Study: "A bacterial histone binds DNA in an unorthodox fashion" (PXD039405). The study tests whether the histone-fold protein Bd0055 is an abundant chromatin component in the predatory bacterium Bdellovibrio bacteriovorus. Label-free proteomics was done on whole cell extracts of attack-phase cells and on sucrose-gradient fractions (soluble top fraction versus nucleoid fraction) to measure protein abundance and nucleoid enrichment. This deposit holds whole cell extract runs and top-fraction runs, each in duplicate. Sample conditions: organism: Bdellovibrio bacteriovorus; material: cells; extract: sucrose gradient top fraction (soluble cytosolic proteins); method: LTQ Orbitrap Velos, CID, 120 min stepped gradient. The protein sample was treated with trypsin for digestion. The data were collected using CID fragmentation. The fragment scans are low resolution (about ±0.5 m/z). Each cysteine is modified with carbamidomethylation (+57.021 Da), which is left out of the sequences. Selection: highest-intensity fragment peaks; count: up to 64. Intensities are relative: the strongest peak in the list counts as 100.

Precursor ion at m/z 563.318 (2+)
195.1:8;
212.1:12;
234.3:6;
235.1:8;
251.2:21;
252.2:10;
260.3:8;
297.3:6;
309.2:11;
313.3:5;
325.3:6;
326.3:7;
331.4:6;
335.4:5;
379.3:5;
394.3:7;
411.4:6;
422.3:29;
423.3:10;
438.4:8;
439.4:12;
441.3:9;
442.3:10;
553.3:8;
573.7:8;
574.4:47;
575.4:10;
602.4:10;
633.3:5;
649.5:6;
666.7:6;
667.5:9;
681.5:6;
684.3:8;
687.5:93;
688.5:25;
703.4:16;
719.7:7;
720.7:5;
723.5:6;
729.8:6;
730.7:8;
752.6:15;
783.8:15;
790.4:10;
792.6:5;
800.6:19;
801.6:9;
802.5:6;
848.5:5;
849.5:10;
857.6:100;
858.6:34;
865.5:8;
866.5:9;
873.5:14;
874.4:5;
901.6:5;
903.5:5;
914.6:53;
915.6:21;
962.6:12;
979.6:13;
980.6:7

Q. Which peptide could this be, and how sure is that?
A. NPGGLLDQAIK
How sure: secure

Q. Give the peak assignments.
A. 857.6 -> y8, 687.5 -> y6, 914.6 -> y9, 574.4 -> y5, 858.6 -> y8 isotope, 422.3 -> b5-NH3, 688.5 -> y6 isotope, 915.6 -> y9 isotope, 251.2 -> b3-H2O, 800.6 -> y7, 979.6 -> b10, 212.1 -> b2, 439.4 -> b5, 962.6 -> b10-NH3, 309.2 -> b4-NH3, 442.3 -> y4-NH3, 849.5 -> b9-NH3, 575.4 -> y5 isotope, 423.3 -> b5-NH3 isotope, 441.3 -> y4-H2O, 667.5 -> b7, 866.5 -> b9, 801.6 -> y7 isotope, 195.1 -> b2-NH3, 260.3 -> y2, 326.3 -> b4, 980.6 -> b10 isotope, 649.5 -> b7-H2O, 411.4 -> a5, 331.4 -> y3, 848.5 -> b9-H2O, 313.3 -> y3-H2O

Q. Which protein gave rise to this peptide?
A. Peptidase S41 (B9G79_17455, A0A1Z3NCR2, Bdellovibrio bacteriovorus), residues 240 to 250.

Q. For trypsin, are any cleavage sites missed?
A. None present.

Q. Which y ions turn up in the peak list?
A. y2, y3, y5, y6, y7, y8 and y9.

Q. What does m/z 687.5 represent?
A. Ion y6 is the peak at m/z 687.5: the last 6 residues (LDQAIK), charge 1+.